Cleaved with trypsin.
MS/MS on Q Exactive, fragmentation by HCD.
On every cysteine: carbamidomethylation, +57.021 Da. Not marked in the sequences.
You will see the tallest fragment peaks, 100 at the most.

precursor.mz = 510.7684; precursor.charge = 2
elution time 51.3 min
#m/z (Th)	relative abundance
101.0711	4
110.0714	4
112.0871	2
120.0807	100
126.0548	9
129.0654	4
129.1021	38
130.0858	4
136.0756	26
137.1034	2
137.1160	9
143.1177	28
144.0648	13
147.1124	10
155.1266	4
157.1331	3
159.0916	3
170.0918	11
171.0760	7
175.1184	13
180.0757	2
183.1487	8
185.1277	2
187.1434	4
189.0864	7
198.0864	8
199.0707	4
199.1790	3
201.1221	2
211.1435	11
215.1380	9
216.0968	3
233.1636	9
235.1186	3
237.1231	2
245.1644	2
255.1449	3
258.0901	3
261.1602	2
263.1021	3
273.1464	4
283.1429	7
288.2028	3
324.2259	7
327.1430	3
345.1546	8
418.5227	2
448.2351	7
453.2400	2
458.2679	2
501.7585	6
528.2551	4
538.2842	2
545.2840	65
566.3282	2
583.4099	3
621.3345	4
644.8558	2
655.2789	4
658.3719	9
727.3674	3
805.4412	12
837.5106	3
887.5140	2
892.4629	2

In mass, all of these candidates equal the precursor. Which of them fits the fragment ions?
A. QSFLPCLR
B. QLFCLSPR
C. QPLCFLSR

Pick A, QSFLPCLR. Matches (b and y ions) = 9 for A, 2 for B and 2 for C.

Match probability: 99%
Fragment matches: 101.0711 a1, 112.0871 immonium R-NH3, 120.0807 immonium F, 175.1184 y1, 183.1487 int(LP-CO), 198.0864 b2-H2O, 199.0707 b2-NH3, 211.1435 int(LP), 216.0968 b2, 233.1636 int(FL-CO), 258.0901 int(PC), 261.1602 int(FL), 273.1464 y4²⁺, 288.2028 y2, 345.1546 b3-H2O, 448.2351 y3, 501.7585 prec-H2O²⁺, 528.2551 y4-NH3, 545.2840 y4, 658.3719 y5, 805.4412 y6, 892.4629 y7